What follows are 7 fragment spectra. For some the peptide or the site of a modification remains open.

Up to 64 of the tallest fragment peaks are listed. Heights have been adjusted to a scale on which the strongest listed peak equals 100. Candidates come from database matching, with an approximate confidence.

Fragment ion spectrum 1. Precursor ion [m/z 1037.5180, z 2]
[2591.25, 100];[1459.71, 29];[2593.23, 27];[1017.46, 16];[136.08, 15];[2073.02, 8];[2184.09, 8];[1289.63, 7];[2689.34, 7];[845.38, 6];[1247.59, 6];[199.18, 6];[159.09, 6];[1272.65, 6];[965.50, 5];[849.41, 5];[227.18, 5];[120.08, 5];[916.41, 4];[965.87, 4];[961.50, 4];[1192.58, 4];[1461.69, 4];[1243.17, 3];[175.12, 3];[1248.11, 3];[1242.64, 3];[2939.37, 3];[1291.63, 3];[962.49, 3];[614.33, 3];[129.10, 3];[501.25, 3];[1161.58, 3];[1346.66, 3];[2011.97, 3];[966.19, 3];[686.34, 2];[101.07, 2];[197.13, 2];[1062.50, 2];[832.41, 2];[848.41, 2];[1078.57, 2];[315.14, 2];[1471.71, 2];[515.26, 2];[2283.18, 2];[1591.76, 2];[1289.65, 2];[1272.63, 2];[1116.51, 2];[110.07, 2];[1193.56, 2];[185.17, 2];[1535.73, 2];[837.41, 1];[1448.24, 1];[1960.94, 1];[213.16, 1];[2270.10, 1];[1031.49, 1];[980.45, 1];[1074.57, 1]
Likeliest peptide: VSWQLPAVEVDYPEGIDR selected as M+1
Estimated probability: 80%
Runners-up: another sequence or form (confidence 20%)
Fragment annotation:
[2591.25, 100] = n/a;[1459.71, 29] = y13;[2593.23, 27] = n/a;[1017.46, 16] = n/a;[136.08, 15] = immonium Y;[2073.02, 8] = precursor;[2184.09, 8] = n/a;[1289.63, 7] = n/a;[2689.34, 7] = n/a;[845.38, 6] = n/a;[1247.59, 6] = n/a;[199.18, 6] = n/a;[159.09, 6] = immonium W;[1272.65, 6] = n/a;[965.50, 5] = n/a;[849.41, 5] = y7;[227.18, 5] = n/a;[120.08, 5] = n/a;[916.41, 4] = n/a;[965.87, 4] = n/a;[961.50, 4] = n/a;[1192.58, 4] = n/a;[1461.69, 4] = n/a;[1243.17, 3] = n/a;[175.12, 3] = y1;[1248.11, 3] = n/a;[1242.64, 3] = n/a;[2939.37, 3] = n/a;[1291.63, 3] = y11;[962.49, 3] = n/a;[614.33, 3] = b5;[129.10, 3] = n/a;[501.25, 3] = b4;[1161.58, 3] = n/a;[1346.66, 3] = n/a;[2011.97, 3] = n/a;[966.19, 3] = n/a;[686.34, 2] = y6;[101.07, 2] = immonium Q;[197.13, 2] = n/a;[1062.50, 2] = n/a;[832.41, 2] = n/a;[848.41, 2] = n/a;[1078.57, 2] = n/a;[315.14, 2] = n/a;[1471.71, 2] = n/a;[515.26, 2] = n/a;[2283.18, 2] = n/a;[1591.76, 2] = n/a;[1289.65, 2] = n/a;[1272.63, 2] = n/a;[1116.51, 2] = n/a;[110.07, 2] = n/a;[1193.56, 2] = n/a;[185.17, 2] = n/a;[1535.73, 2] = n/a;[837.41, 1] = n/a;[1448.24, 1] = n/a;[1960.94, 1] = n/a;[213.16, 1] = n/a;[2270.10, 1] = n/a;[1031.49, 1] = n/a;[980.45, 1] = n/a;[1074.57, 1] = n/a

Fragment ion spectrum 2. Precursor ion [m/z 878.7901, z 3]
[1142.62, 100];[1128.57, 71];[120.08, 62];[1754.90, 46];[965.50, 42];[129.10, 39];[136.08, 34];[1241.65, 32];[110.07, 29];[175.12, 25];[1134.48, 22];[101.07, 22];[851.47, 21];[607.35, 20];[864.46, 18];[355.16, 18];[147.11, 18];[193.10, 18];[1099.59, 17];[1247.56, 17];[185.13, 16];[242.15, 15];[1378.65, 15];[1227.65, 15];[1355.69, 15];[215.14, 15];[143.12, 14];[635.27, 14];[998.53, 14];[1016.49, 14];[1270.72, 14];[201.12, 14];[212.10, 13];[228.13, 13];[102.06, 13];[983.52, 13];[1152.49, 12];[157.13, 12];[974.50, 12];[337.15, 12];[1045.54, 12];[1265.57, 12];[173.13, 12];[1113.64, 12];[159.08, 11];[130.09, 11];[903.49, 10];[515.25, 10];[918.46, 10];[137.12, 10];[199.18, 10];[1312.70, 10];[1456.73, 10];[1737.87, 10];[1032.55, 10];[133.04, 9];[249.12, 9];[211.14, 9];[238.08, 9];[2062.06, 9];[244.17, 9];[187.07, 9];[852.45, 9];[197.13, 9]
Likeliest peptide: SHHC(cam)IPEFGSLLLPAQDSVTVLGR selected as M+1
Estimated probability: 90%
Formula: C116H185N33O35S; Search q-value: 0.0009
Fragment annotation:
[1142.62, 100] = y11;[1128.57, 71] = n/a;[120.08, 62] = immonium F;[1754.90, 46] = n/a;[965.50, 42] = n/a;[129.10, 39] = n/a;[136.08, 34] = n/a;[1241.65, 32] = n/a;[110.07, 29] = immonium H;[175.12, 25] = y1;[1134.48, 22] = b10-H2O;[101.07, 22] = immonium Q;[851.47, 21] = n/a;[607.35, 20] = n/a;[864.46, 18] = n/a;[355.16, 18] = n/a;[147.11, 18] = n/a;[193.10, 18] = n/a;[1099.59, 17] = n/a;[1247.56, 17] = b11-H2O;[185.13, 16] = n/a;[242.15, 15] = n/a;[1378.65, 15] = b12;[1227.65, 15] = n/a;[1355.69, 15] = n/a;[215.14, 15] = n/a;[143.12, 14] = n/a;[635.27, 14] = b5;[998.53, 14] = n/a;[1016.49, 14] = n/a;[1270.72, 14] = n/a;[201.12, 14] = n/a;[212.10, 13] = n/a;[228.13, 13] = n/a;[102.06, 13] = immonium E;[983.52, 13] = n/a;[1152.49, 12] = b10;[157.13, 12] = n/a;[974.50, 12] = n/a;[337.15, 12] = n/a;[1045.54, 12] = y10;[1265.57, 12] = b11;[173.13, 12] = n/a;[1113.64, 12] = n/a;[159.08, 11] = n/a;[130.09, 11] = n/a;[903.49, 10] = n/a;[515.25, 10] = n/a;[918.46, 10] = n/a;[137.12, 10] = n/a;[199.18, 10] = n/a;[1312.70, 10] = n/a;[1456.73, 10] = n/a;[1737.87, 10] = n/a;[1032.55, 10] = n/a;[133.04, 9] = immonium C(cam);[249.12, 9] = n/a;[211.14, 9] = n/a;[238.08, 9] = n/a;[2062.06, 9] = n/a;[244.17, 9] = n/a;[187.07, 9] = n/a;[852.45, 9] = n/a;[197.13, 9] = n/a

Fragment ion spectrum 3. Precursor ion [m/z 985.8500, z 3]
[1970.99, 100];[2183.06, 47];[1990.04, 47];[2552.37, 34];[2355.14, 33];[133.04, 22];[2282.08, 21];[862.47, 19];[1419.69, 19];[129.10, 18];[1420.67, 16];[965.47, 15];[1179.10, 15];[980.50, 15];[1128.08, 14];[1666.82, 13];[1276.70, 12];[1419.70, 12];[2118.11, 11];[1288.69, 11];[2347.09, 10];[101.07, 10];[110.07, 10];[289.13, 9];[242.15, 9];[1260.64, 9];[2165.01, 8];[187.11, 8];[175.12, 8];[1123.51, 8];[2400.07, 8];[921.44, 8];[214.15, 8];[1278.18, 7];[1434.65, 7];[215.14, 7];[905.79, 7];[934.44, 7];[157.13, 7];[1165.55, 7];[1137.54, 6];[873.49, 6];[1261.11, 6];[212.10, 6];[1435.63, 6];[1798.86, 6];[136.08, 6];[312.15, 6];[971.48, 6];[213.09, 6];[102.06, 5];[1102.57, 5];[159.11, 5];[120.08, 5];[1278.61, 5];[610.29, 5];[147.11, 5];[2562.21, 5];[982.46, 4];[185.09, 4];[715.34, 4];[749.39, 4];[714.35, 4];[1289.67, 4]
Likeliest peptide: EIC(cam)PVTHKPAVYRDPITDIPYSNIR selected as M+1
Estimated probability: 90%
Formula: C132H208N36O39S; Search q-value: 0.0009; Species: Gallus gallus
Fragment annotation:
[1970.99, 100] = n/a;[2183.06, 47] = n/a;[1990.04, 47] = y17;[2552.37, 34] = y22;[2355.14, 33] = n/a;[133.04, 22] = immonium C(cam);[2282.08, 21] = n/a;[862.47, 19] = y7;[1419.69, 19] = n/a;[129.10, 18] = n/a;[1420.67, 16] = n/a;[965.47, 15] = b8;[1179.10, 15] = n/a;[980.50, 15] = b17-H2O^2+;[1128.08, 14] = y19^2+;[1666.82, 13] = b14;[1276.70, 12] = y22^2+;[1419.70, 12] = n/a;[2118.11, 11] = y18;[1288.69, 11] = y11;[2347.09, 10] = n/a;[101.07, 10] = n/a;[110.07, 10] = immonium H;[289.13, 9] = n/a;[242.15, 9] = n/a;[1260.64, 9] = n/a;[2165.01, 8] = n/a;[187.11, 8] = n/a;[175.12, 8] = y1;[1123.51, 8] = n/a;[2400.07, 8] = n/a;[921.44, 8] = n/a;[214.15, 8] = n/a;[1278.18, 7] = n/a;[1434.65, 7] = n/a;[215.14, 7] = a2;[905.79, 7] = n/a;[934.44, 7] = n/a;[157.13, 7] = n/a;[1165.55, 7] = n/a;[1137.54, 6] = n/a;[873.49, 6] = n/a;[1261.11, 6] = n/a;[212.10, 6] = n/a;[1435.63, 6] = n/a;[1798.86, 6] = n/a;[136.08, 6] = immonium Y;[312.15, 6] = n/a;[971.48, 6] = n/a;[213.09, 6] = n/a;[102.06, 5] = a1;[1102.57, 5] = n/a;[159.11, 5] = n/a;[120.08, 5] = n/a;[1278.61, 5] = n/a;[610.29, 5] = n/a;[147.11, 5] = n/a;[2562.21, 5] = n/a;[982.46, 4] = n/a;[185.09, 4] = n/a;[715.34, 4] = n/a;[749.39, 4] = y6;[714.35, 4] = n/a;[1289.67, 4] = n/a

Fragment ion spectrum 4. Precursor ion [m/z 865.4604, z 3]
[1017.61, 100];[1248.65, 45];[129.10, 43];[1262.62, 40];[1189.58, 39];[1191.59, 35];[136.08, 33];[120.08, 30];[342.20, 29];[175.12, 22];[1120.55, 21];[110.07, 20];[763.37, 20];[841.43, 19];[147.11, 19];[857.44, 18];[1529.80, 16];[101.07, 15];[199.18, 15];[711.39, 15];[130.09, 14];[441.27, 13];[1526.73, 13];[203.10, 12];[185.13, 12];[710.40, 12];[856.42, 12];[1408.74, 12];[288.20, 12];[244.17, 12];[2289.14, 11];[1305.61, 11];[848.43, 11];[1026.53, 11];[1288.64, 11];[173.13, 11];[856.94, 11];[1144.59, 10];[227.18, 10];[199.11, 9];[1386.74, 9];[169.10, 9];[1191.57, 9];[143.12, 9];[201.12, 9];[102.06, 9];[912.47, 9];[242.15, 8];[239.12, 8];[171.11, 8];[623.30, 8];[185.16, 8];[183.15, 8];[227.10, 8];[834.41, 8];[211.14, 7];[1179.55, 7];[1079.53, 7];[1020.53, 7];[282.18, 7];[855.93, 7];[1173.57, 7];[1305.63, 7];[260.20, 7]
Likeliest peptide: AAQHQVNQTAAAAMALPPGALQPLPK
Estimated probability: 60%
Runners-up: another sequence or form (confidence 40%)
Fragment annotation:
[1017.61, 100] = y10;[1248.65, 45] = n/a;[129.10, 43] = y1-H2O;[1262.62, 40] = b13;[1189.58, 39] = n/a;[1191.59, 35] = b12;[136.08, 33] = n/a;[120.08, 30] = n/a;[342.20, 29] = n/a;[175.12, 22] = n/a;[1120.55, 21] = b11;[110.07, 20] = immonium H;[763.37, 20] = n/a;[841.43, 19] = n/a;[147.11, 19] = y1;[857.44, 18] = n/a;[1529.80, 16] = n/a;[101.07, 15] = immonium Q;[199.18, 15] = n/a;[711.39, 15] = n/a;[130.09, 14] = y1-NH3;[441.27, 13] = n/a;[1526.73, 13] = n/a;[203.10, 12] = n/a;[185.13, 12] = n/a;[710.40, 12] = n/a;[856.42, 12] = n/a;[1408.74, 12] = n/a;[288.20, 12] = n/a;[244.17, 12] = y2;[2289.14, 11] = n/a;[1305.61, 11] = n/a;[848.43, 11] = n/a;[1026.53, 11] = n/a;[1288.64, 11] = n/a;[173.13, 11] = n/a;[856.94, 11] = n/a;[1144.59, 10] = n/a;[227.18, 10] = n/a;[199.11, 9] = n/a;[1386.74, 9] = n/a;[169.10, 9] = n/a;[1191.57, 9] = n/a;[143.12, 9] = n/a;[201.12, 9] = n/a;[102.06, 9] = n/a;[912.47, 9] = n/a;[242.15, 8] = int GAL;[239.12, 8] = n/a;[171.11, 8] = n/a;[623.30, 8] = b13-NH3^2+;[185.16, 8] = n/a;[183.15, 8] = n/a;[227.10, 8] = n/a;[834.41, 8] = n/a;[211.14, 7] = n/a;[1179.55, 7] = n/a;[1079.53, 7] = n/a;[1020.53, 7] = n/a;[282.18, 7] = int ALP;[855.93, 7] = n/a;[1173.57, 7] = b12-H2O;[1305.63, 7] = n/a;[260.20, 7] = n/a

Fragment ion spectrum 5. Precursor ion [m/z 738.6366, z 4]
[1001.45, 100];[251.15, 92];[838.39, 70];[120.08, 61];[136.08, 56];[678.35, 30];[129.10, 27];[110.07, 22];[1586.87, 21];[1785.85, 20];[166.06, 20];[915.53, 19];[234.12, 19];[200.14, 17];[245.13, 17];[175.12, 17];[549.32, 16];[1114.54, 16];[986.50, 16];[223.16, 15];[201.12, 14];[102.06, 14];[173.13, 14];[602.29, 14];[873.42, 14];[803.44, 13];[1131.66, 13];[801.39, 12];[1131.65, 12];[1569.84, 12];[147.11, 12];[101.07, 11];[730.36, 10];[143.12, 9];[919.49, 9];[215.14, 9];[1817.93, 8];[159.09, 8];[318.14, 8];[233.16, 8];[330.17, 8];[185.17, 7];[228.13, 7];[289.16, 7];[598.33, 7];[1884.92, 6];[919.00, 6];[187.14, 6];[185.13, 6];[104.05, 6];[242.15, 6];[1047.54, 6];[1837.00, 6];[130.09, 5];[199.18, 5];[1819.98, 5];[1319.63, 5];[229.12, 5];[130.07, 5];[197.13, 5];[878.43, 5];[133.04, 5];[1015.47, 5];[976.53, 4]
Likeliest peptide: LHPLQEHVVKEDLLNALYC(cam)EFINR selected as M+1
Estimated probability: 90%
Formula: C133H208N36O38S; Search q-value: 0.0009; Species: Gallus gallus
Fragment annotation:
[1001.45, 100] = y7;[251.15, 92] = b2;[838.39, 70] = y6;[120.08, 61] = immonium F;[136.08, 56] = immonium Y;[678.35, 30] = y5;[129.10, 27] = n/a;[110.07, 22] = immonium H;[1586.87, 21] = n/a;[1785.85, 20] = n/a;[166.06, 20] = n/a;[915.53, 19] = n/a;[234.12, 19] = n/a;[200.14, 17] = int LN-CO;[245.13, 17] = n/a;[175.12, 17] = y1;[549.32, 16] = y4;[1114.54, 16] = y8;[986.50, 16] = n/a;[223.16, 15] = a2;[201.12, 14] = int DL-CO;[102.06, 14] = immonium E;[173.13, 14] = n/a;[602.29, 14] = n/a;[873.42, 14] = n/a;[803.44, 13] = n/a;[1131.66, 13] = n/a;[801.39, 12] = n/a;[1131.65, 12] = n/a;[1569.84, 12] = n/a;[147.11, 12] = n/a;[101.07, 11] = immonium Q;[730.36, 10] = n/a;[143.12, 9] = n/a;[919.49, 9] = n/a;[215.14, 9] = n/a;[1817.93, 8] = n/a;[159.09, 8] = n/a;[318.14, 8] = n/a;[233.16, 8] = n/a;[330.17, 8] = n/a;[185.17, 7] = n/a;[228.13, 7] = int LN;[289.16, 7] = y2;[598.33, 7] = n/a;[1884.92, 6] = n/a;[919.00, 6] = b16^2+;[187.14, 6] = n/a;[185.13, 6] = int AL;[104.05, 6] = n/a;[242.15, 6] = int LQ;[1047.54, 6] = n/a;[1837.00, 6] = b16;[130.09, 5] = n/a;[199.18, 5] = n/a;[1819.98, 5] = b16-NH3;[1319.63, 5] = n/a;[229.12, 5] = int DL;[130.07, 5] = n/a;[197.13, 5] = n/a;[878.43, 5] = n/a;[133.04, 5] = immonium C(cam);[1015.47, 5] = n/a;[976.53, 4] = n/a

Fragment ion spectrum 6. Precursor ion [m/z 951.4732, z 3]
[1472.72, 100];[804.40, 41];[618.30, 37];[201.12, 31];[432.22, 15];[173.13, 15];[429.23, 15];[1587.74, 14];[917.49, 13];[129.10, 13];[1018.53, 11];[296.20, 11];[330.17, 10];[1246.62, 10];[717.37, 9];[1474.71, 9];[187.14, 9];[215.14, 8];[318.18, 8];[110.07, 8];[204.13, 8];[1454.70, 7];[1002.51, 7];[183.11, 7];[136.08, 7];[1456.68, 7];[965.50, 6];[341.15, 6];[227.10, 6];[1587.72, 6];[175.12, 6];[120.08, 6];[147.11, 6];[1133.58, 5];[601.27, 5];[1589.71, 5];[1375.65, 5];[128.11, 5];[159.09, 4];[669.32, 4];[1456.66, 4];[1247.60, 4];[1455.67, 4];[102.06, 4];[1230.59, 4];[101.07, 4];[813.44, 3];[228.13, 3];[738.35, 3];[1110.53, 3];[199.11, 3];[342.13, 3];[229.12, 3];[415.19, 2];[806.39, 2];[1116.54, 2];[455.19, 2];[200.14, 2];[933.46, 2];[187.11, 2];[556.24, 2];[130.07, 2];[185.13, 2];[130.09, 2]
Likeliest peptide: DKSMSC(cam)IKVTIDPENNTISVWNNGK selected as M+2
Estimated probability: 90%
Formula: C120H196N34O42S2; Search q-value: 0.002; Species: Gallus gallus
Fragment annotation:
[1472.72, 100] = y13;[804.40, 41] = y7;[618.30, 37] = y5;[201.12, 31] = int VT;[432.22, 15] = y4;[173.13, 15] = int VT-CO;[429.23, 15] = int VTID;[1587.74, 14] = y14;[917.49, 13] = y8;[129.10, 13] = y1-H2O;[1018.53, 11] = y9;[296.20, 11] = n/a;[330.17, 10] = int TID;[1246.62, 10] = y11;[717.37, 9] = y6;[1474.71, 9] = n/a;[187.14, 9] = int TI-CO;[215.14, 8] = int TI;[318.18, 8] = y3;[110.07, 8] = n/a;[204.13, 8] = y2;[1454.70, 7] = y13-H2O;[1002.51, 7] = n/a;[183.11, 7] = int VT-H2O;[136.08, 7] = n/a;[1456.68, 7] = n/a;[965.50, 6] = n/a;[341.15, 6] = int PEN;[227.10, 6] = b2-NH3;[1587.72, 6] = n/a;[175.12, 6] = n/a;[120.08, 6] = n/a;[147.11, 6] = y1;[1133.58, 5] = n/a;[601.27, 5] = y5-NH3;[1589.71, 5] = n/a;[1375.65, 5] = y12;[128.11, 5] = n/a;[159.09, 4] = immonium W;[669.32, 4] = int PENNTI;[1456.66, 4] = n/a;[1247.60, 4] = n/a;[1455.67, 4] = n/a;[102.06, 4] = immonium E;[1230.59, 4] = n/a;[101.07, 4] = n/a;[813.44, 3] = n/a;[228.13, 3] = n/a;[738.35, 3] = n/a;[1110.53, 3] = n/a;[199.11, 3] = n/a;[342.13, 3] = int DPE;[229.12, 3] = int ID;[415.19, 2] = n/a;[806.39, 2] = n/a;[1116.54, 2] = n/a;[455.19, 2] = int PENN;[200.14, 2] = n/a;[933.46, 2] = n/a;[187.11, 2] = y2-NH3;[556.24, 2] = n/a;[130.07, 2] = n/a;[185.13, 2] = n/a;[130.09, 2] = y1-NH3

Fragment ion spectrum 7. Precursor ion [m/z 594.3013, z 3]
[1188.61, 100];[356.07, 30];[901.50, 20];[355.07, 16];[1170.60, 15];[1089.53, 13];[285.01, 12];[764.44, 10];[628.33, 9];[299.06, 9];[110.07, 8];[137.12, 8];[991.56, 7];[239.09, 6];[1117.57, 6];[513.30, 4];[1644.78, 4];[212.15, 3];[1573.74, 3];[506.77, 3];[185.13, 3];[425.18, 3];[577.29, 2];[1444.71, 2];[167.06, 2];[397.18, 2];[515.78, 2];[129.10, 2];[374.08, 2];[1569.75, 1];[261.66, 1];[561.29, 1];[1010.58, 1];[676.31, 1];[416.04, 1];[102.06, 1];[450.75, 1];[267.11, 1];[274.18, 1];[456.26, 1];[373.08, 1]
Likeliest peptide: K(+8)AEGGGGGGR(+10)PGAQAAGGDGK(+8)
Estimated probability: 60%
Runners-up: another sequence or form (confidence 40%)
Fragment annotation:
[1188.61, 100] = n/a;[356.07, 30] = n/a;[901.50, 20] = n/a;[355.07, 16] = n/a;[1170.60, 15] = n/a;[1089.53, 13] = n/a;[285.01, 12] = n/a;[764.44, 10] = n/a;[628.33, 9] = n/a;[299.06, 9] = n/a;[110.07, 8] = n/a;[137.12, 8] = y1-H2O;[991.56, 7] = n/a;[239.09, 6] = n/a;[1117.57, 6] = n/a;[513.30, 4] = n/a;[1644.78, 4] = y20;[212.15, 3] = y2;[1573.74, 3] = y19;[506.77, 3] = n/a;[185.13, 3] = n/a;[425.18, 3] = n/a;[577.29, 2] = n/a;[1444.71, 2] = y18;[167.06, 2] = n/a;[397.18, 2] = n/a;[515.78, 2] = n/a;[129.10, 2] = n/a;[374.08, 2] = n/a;[1569.75, 1] = b19;[261.66, 1] = n/a;[561.29, 1] = n/a;[1010.58, 1] = n/a;[676.31, 1] = n/a;[416.04, 1] = n/a;[102.06, 1] = immonium E;[450.75, 1] = n/a;[267.11, 1] = n/a;[274.18, 1] = n/a;[456.26, 1] = n/a;[373.08, 1] = n/a

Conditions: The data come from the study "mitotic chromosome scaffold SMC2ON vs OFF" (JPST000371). Source organism: Gallus gallus. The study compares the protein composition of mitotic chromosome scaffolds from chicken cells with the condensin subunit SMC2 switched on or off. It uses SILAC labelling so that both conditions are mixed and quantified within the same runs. Proteolysis: trypsin. Instrument used: LTQ Orbitrap Velos.